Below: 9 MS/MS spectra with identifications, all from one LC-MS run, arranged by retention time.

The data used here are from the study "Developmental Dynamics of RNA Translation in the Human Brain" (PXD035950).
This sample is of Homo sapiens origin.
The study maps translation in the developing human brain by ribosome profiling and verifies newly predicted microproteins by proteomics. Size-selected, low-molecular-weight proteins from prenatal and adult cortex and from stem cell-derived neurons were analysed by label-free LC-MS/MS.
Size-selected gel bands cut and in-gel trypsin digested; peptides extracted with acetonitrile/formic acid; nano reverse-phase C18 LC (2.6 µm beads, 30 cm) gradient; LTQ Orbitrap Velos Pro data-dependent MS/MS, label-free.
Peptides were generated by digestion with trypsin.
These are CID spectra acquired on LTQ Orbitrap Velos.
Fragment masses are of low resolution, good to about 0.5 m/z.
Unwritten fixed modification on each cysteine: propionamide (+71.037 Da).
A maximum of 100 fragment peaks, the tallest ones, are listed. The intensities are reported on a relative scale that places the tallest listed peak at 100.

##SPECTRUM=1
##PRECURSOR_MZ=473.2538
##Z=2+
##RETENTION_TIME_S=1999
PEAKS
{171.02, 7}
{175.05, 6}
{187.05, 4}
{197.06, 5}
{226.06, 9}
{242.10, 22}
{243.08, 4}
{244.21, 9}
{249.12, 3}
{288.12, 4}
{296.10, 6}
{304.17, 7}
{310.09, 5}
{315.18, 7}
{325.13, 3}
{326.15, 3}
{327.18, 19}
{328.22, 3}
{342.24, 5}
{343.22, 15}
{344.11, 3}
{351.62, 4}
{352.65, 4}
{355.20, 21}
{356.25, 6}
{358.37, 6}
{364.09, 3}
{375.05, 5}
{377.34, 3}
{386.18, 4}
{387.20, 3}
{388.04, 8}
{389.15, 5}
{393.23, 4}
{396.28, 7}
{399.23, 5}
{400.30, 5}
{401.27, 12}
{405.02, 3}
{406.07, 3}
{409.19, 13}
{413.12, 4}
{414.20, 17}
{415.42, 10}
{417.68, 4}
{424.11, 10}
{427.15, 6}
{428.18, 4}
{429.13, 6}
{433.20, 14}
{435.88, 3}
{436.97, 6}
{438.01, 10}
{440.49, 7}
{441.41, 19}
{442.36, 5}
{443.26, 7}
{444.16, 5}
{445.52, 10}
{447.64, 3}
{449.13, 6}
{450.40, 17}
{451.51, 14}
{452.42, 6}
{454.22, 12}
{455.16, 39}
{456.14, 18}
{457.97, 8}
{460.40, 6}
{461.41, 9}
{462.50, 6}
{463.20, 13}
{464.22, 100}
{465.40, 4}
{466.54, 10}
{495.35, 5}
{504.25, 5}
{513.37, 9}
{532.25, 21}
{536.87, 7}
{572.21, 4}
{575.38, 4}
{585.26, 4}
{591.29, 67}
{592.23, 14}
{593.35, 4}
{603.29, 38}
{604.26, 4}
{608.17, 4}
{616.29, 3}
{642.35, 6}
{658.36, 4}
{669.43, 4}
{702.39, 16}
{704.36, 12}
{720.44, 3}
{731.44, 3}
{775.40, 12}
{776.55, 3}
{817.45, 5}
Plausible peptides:
1) GSVVAVEER [high, 99%]
Neutral mass: 944.493 Da
Peak labels: 175.05 is y(1); 226.06 is b(3)-H2O; 244.21 is b(3); 304.17 is y(2); 343.22 is b(4); 396.28 is b(5)-H2O; 401.27 is y(7)^2; 414.20 is b(5); 433.20 is y(3); 464.22 is parent-H2O^2; 495.35 is b(6)-H2O; 513.37 is b(6); 532.25 is y(4); 585.26 is y(5)-H2O; 603.29 is y(5); 604.26 is y(5)+i; 642.35 is b(7); 702.39 is y(6)

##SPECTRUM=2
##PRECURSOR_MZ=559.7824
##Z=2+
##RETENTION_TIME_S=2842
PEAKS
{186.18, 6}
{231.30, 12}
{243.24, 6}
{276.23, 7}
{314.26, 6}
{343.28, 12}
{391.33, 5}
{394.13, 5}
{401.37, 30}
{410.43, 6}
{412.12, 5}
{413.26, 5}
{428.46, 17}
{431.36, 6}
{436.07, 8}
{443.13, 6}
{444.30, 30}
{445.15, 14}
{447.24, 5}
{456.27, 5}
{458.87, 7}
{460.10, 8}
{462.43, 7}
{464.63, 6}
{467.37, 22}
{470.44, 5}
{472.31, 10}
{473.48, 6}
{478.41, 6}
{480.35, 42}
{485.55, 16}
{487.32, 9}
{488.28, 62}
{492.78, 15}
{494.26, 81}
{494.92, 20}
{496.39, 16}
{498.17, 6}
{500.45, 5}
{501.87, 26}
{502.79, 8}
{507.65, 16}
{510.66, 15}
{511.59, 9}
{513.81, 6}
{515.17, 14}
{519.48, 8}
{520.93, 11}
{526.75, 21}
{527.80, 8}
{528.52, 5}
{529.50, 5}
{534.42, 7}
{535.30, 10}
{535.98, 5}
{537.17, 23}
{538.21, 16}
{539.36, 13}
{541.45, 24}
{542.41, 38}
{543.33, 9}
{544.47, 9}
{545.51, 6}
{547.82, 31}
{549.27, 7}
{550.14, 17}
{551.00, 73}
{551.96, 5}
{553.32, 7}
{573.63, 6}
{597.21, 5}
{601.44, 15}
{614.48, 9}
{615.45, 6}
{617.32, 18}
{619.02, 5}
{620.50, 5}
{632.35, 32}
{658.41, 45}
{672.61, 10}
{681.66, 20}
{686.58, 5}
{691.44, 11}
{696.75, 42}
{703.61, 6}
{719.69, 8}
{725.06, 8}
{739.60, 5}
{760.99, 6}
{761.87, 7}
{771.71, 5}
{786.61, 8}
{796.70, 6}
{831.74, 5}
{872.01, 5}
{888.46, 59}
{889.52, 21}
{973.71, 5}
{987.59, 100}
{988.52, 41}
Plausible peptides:
1) GKIEEDSEVL [fairly high, 90%]
Neutral mass: 1117.550 Da
Peak labels: 186.18 is b(2); 231.30 is y(2); 410.43 is b(4)-H2O; 428.46 is b(4); 447.24 is y(4); 494.26 is b(9)^2; 551.00 is parent-H2O^2; 672.61 is b(6); 691.44 is y(6); 888.46 is b(8); 889.52 is b(8)+i; 987.59 is b(9); 988.52 is b(9)+i

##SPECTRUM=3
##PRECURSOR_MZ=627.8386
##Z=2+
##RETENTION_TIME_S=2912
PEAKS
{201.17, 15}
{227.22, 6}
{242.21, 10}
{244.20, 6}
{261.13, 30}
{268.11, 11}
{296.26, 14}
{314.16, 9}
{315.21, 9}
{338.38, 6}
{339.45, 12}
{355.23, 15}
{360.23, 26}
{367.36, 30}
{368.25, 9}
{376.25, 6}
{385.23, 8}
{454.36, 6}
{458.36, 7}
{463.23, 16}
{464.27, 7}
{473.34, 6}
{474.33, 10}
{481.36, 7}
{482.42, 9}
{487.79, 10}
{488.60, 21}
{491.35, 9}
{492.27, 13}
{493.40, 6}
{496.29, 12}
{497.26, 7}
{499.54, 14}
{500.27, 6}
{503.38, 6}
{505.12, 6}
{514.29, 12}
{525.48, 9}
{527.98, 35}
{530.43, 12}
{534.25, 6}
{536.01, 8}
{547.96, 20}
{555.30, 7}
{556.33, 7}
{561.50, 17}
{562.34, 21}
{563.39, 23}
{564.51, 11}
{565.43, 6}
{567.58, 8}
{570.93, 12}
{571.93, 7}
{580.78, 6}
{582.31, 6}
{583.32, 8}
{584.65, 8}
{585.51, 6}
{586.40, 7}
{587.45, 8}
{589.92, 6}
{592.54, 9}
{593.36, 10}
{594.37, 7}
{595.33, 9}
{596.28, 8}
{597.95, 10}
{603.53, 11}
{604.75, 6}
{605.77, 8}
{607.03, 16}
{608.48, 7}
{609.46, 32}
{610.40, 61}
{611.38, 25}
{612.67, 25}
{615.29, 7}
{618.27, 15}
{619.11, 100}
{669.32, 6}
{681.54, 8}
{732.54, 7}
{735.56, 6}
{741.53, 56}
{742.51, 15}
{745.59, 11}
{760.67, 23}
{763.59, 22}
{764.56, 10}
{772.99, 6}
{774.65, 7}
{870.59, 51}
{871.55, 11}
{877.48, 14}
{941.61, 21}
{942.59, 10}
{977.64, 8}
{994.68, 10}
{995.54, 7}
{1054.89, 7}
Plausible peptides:
1) EALAENPGLVNK [high, 99%]
Neutral mass: 1253.663 Da
Peak labels: 201.17 is b(2); 244.20 is y(2)-NH3; 261.13 is y(2); 296.26 is b(3)-H2O; 314.16 is b(3); 360.23 is y(3); 367.36 is b(4)-H2O; 368.25 is b(4)-H2O+i; 385.23 is b(4); 473.34 is y(4); 496.29 is b(5)-H2O; 514.29 is b(5); 527.98 is y(10)^2; 530.43 is y(5); 563.39 is y(11)^2; 610.40 is b(6)-H2O or y(6)-NH3; 619.11 is parent-H2O^2; 741.53 is y(7); 742.51 is y(7)+i; 870.59 is y(8); 871.55 is y(8)+i; 877.48 is b(9)-H2O; 941.61 is y(9); 942.59 is y(9)+i; 977.64 is b(10)-NH3; 994.68 is b(10); 995.54 is b(10)+i

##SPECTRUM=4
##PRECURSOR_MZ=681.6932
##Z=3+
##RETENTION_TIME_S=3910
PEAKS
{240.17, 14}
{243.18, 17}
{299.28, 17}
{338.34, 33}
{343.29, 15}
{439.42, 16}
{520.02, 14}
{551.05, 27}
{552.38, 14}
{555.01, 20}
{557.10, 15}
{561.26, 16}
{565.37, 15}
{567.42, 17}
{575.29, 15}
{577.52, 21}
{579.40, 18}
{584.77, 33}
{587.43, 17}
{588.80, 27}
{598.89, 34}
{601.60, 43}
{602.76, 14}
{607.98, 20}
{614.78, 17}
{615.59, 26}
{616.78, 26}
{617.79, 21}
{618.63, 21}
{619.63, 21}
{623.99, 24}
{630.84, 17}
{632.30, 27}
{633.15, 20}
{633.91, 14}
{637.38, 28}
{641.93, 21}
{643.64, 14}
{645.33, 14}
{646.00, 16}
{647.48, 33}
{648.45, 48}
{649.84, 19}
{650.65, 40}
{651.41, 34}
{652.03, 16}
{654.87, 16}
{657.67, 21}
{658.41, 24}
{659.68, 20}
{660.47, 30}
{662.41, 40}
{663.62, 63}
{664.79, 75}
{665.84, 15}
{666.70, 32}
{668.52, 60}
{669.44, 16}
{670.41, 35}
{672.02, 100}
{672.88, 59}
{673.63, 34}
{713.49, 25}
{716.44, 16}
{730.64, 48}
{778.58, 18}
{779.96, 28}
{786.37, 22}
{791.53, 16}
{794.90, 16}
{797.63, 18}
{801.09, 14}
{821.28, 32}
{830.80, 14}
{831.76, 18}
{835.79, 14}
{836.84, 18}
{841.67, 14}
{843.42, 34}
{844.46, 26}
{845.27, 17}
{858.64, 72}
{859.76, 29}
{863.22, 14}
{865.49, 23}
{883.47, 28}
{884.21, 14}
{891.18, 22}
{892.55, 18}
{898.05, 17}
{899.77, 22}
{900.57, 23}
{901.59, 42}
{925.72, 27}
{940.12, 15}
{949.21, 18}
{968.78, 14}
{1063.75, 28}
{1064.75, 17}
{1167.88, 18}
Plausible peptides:
1) ELIEKN(deam)SQLEQENNLLK [fairly high, 85%]
2) ELIEKNSQ(deam)LEQENNLLK [very low, 10%]
Neutral mass: 2042.058 Da
Peak labels (best match): 338.34 is b(3)-H2O; 551.05 is y(9)^2; 601.60 is y(5); 602.76 is y(5)+i; 657.67 is b(11)^2; 730.64 is y(6); 858.64 is y(7); 859.76 is y(7)+i

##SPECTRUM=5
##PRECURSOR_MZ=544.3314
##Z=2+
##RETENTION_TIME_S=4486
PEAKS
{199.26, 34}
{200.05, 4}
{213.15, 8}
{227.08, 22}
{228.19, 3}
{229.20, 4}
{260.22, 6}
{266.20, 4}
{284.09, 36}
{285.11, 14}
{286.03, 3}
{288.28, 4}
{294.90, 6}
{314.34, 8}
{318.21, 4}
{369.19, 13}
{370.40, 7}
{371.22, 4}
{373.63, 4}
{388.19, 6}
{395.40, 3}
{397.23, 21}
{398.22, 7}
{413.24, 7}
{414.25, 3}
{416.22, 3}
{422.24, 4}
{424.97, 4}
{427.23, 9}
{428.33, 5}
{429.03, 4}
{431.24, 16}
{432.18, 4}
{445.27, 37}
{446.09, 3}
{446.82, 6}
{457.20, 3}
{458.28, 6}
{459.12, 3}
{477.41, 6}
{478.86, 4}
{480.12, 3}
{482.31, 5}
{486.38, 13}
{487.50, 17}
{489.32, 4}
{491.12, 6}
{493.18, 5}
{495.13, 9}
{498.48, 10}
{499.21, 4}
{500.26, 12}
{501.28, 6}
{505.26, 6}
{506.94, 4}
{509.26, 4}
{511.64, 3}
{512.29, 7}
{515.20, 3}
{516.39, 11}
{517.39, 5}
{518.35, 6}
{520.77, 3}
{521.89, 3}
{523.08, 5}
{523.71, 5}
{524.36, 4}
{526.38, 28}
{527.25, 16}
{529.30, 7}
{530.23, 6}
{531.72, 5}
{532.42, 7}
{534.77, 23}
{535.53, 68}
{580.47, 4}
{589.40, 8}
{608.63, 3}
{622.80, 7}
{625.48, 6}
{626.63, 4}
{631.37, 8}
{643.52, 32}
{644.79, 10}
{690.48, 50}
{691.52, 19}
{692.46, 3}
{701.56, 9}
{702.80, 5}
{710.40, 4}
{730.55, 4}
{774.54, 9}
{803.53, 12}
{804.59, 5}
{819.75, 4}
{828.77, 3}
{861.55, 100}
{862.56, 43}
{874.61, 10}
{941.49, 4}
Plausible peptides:
1) IISMVVGQLK [high, 99%]
Neutral mass: 1086.648 Da
Peak labels: 199.26 is a(2); 227.08 is b(2); 260.22 is y(2); 314.34 is b(3); 427.23 is b(4)-H2O or y(4)-H2O; 431.24 is y(8)^2; 445.27 is y(4) or b(4); 516.39 is a(5); 526.38 is b(5)-H2O; 535.53 is parent-H2O^2; 643.52 is y(6); 774.54 is y(7); 861.55 is y(8); 862.56 is y(8)+i

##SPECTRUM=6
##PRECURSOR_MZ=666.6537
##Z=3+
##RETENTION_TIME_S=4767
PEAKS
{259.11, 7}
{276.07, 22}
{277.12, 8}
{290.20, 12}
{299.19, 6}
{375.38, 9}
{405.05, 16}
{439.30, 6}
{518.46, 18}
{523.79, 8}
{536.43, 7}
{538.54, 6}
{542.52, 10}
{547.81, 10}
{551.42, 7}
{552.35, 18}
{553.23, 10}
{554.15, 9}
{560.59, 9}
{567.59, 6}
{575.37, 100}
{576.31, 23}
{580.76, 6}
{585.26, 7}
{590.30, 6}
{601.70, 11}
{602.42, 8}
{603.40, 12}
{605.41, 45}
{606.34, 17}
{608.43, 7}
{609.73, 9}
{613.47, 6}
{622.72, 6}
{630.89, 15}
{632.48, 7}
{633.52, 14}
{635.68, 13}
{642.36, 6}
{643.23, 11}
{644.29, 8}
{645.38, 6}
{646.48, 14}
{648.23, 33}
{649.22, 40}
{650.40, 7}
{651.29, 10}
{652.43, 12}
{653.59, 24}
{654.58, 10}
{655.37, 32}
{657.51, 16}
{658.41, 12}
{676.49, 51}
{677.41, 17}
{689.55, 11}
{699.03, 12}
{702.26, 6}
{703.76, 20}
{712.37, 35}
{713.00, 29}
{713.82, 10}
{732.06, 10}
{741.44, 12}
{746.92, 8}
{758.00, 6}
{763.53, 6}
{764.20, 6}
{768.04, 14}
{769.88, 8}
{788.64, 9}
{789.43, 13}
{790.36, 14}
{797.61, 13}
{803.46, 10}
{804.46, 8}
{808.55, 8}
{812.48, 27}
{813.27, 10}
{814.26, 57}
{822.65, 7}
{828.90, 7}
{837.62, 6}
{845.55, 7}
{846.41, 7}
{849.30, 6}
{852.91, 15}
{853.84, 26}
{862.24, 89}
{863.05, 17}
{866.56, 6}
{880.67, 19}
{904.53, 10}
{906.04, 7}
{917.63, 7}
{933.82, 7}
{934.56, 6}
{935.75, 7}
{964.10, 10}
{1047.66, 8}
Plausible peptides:
1) FQVGKEFEEDLTGIDDR [high, 99%]
Neutral mass: 1996.939 Da
Peak labels: 276.07 is b(2); 290.20 is y(2); 375.38 is b(3); 518.46 is y(4); 547.81 is b(9)^2; 560.59 is b(5); 575.37 is y(5); 576.31 is y(5)+i; 605.41 is b(10)^2; 655.37 is y(11)^2; 676.49 is y(6); 677.41 is y(6)+i; 689.55 is b(6); 712.37 is b(12)^2; 789.43 is y(7); 797.61 is b(14)^2; 812.48 is y(14)^2; 862.24 is y(15)^2; 904.53 is y(8)

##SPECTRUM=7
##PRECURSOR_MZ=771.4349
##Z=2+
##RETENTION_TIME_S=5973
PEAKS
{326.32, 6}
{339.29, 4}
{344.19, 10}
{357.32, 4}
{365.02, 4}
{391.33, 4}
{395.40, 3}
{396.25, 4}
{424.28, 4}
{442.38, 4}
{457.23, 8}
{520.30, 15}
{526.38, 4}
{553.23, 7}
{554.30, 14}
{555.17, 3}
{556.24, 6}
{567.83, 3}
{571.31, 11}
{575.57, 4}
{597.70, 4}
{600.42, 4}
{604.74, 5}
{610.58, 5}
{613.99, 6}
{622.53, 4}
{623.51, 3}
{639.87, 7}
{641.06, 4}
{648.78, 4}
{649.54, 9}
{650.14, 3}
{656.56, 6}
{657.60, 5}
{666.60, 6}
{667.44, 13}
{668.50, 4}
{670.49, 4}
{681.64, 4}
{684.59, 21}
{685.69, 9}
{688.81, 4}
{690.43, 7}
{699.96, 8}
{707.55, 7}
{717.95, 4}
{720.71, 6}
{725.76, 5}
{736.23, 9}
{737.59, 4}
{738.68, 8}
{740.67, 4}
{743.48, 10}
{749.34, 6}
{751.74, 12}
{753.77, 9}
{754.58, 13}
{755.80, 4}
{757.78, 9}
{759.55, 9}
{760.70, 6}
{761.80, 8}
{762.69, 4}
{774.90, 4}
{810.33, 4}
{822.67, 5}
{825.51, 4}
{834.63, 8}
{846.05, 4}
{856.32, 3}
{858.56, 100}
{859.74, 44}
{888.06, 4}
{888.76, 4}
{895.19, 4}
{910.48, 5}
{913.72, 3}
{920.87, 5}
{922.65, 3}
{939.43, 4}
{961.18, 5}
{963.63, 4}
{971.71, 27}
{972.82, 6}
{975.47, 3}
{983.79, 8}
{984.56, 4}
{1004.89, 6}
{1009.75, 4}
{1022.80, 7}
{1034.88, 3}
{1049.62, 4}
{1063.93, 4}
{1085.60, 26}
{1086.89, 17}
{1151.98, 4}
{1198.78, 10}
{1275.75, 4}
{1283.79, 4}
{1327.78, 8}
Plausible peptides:
1) ITELNLPQLEMLK [high, 99%]
Neutral mass: 1540.855 Da
Peak labels: 326.32 is b(3)-H2O; 344.19 is b(3); 391.33 is y(3); 457.23 is b(4); 520.30 is y(4); 554.30 is b(5)-NH3; 555.17 is b(5)-NH3+i; 571.31 is b(5); 667.44 is b(6)-NH3; 668.50 is b(6)-NH3+i; 684.59 is b(6); 685.69 is b(6)+i; 743.48 is y(6)-H2O; 858.56 is y(7); 859.74 is y(7)+i; 971.71 is y(8); 972.82 is y(8)+i; 1085.60 is y(9); 1198.78 is y(10); 1327.78 is y(11)

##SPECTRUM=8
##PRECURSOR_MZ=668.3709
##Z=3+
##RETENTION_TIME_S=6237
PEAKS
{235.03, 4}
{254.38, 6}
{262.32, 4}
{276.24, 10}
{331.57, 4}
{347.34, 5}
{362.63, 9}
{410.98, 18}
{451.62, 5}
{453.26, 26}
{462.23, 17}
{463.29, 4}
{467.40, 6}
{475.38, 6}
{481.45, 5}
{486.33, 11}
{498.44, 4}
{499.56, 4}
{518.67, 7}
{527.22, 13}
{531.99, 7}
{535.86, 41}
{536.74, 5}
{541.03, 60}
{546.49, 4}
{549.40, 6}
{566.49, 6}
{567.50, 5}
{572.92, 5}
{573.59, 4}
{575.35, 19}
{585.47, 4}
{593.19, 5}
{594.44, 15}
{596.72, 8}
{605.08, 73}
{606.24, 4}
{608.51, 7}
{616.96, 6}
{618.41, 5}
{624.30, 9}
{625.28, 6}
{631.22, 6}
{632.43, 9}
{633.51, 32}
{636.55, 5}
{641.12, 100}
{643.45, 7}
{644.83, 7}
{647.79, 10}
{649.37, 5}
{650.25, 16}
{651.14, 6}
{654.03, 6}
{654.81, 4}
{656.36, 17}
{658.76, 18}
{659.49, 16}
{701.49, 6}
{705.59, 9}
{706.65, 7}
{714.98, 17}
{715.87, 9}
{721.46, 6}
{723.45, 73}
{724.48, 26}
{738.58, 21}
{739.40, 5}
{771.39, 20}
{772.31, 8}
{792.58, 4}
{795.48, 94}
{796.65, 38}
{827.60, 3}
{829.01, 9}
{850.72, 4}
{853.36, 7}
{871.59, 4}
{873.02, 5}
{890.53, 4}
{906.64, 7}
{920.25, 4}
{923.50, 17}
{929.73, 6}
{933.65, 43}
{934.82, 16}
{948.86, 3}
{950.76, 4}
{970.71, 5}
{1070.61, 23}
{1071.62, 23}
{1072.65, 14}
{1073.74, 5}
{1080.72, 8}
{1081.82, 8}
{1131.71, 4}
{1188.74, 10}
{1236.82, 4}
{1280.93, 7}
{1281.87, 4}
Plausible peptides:
1) RPINLEPIFQGYIDSLK [high, 99%]
Neutral mass: 2002.091 Da
Peak labels: 347.34 is y(3); 410.98 is b(7)^2; 453.26 is y(8)-H2O^2 or a(4); 462.23 is y(4) or y(8)^2; 467.40 is b(8)^2; 481.45 is b(4); 535.86 is y(9)^2; 541.03 is b(9)^2; 575.35 is y(5); 594.44 is b(5); 605.08 is b(10)^2; 624.30 is b(11)-H2O^2; 633.51 is b(11)^2; 641.12 is y(11)^2; 705.59 is y(12)^2; 714.98 is b(12)^2; 721.46 is y(6)-NH3; 723.45 is b(6); 724.48 is b(6)+i; 738.58 is y(6); 739.40 is y(6)+i; 771.39 is b(13)^2; 795.48 is y(7); 796.65 is y(7)+i; 829.01 is b(14)^2; 923.50 is y(8); 933.65 is b(8); 934.82 is b(8)+i; 1070.61 is y(9); 1080.72 is b(9)

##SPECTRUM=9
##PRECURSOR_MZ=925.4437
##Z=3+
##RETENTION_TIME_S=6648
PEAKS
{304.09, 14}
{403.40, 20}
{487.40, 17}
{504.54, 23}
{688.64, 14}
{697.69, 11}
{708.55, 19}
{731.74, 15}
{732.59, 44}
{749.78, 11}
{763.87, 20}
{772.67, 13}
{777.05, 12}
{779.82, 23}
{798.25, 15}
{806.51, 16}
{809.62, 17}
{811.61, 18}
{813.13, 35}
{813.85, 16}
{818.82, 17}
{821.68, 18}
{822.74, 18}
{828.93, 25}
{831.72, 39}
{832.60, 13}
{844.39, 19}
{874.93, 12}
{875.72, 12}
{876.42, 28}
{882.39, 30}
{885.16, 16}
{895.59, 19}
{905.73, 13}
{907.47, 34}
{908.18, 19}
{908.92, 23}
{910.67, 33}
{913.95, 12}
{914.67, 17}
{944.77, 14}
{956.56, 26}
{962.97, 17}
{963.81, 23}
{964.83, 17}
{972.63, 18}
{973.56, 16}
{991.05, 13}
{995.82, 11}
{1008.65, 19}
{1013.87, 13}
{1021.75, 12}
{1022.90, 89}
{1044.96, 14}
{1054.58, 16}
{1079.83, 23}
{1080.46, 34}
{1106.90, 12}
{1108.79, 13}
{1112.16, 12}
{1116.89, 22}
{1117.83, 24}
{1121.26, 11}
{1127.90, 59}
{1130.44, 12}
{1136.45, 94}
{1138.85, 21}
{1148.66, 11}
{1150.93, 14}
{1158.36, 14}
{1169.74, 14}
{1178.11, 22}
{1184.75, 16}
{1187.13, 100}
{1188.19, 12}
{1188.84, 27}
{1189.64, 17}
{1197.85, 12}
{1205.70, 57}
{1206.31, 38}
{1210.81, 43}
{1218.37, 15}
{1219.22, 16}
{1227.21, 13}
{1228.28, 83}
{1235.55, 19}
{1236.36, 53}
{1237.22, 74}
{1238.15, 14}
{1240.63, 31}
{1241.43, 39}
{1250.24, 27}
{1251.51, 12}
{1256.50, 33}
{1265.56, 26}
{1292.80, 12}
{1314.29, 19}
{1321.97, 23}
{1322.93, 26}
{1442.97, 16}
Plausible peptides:
1) NYSPYYNTIDDLKDQIVDLTVGNN [high, 99%]
Neutral mass: 2773.309 Da
Peak labels: 403.40 is y(4); 487.40 is y(5)-NH3; 504.54 is y(5); 732.59 is y(7); 772.67 is y(14)^2; 831.72 is y(8); 832.60 is y(8)+i; 944.77 is y(9); 972.63 is b(16)^2; 1079.83 is b(18)^2; 1136.45 is b(19)^2; 1169.74 is y(11)-H2O; 1205.70 is y(21)^2; 1236.36 is b(21)^2; 1321.97 is b(23)^2 or y(23)-H2O^2